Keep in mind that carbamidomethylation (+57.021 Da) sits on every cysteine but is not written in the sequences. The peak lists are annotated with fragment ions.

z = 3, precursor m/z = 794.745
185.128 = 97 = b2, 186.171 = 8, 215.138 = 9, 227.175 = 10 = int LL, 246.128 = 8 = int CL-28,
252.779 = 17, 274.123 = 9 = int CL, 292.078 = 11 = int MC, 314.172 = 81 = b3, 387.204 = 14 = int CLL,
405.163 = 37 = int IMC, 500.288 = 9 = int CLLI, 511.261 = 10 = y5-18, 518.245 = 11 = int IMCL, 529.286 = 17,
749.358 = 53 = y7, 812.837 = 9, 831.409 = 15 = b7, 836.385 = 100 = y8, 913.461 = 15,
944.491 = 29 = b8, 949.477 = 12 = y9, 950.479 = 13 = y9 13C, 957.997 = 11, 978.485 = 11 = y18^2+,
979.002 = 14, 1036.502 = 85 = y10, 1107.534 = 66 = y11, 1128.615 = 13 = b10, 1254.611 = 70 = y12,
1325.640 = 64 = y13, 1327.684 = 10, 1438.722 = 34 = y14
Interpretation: IAEIMCLLIAFASLSGYTGSHK - confident, 99%
Chemical formula: C107H172N26O31S2
Species: Nematostella vectensis
Precursor neutral mass: 2381.213 Da
Residues the ladder does not order: I1-A2, M5-L7, G16-K22

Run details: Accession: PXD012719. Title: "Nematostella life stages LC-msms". Biological source: Nematostella vectensis. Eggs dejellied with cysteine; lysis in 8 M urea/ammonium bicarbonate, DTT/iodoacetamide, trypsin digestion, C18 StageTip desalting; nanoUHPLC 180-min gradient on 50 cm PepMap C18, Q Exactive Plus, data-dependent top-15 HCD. The proteins were cleaved with trypsin. Fragments with a clear isotope pattern were recalculated as singly charged ions.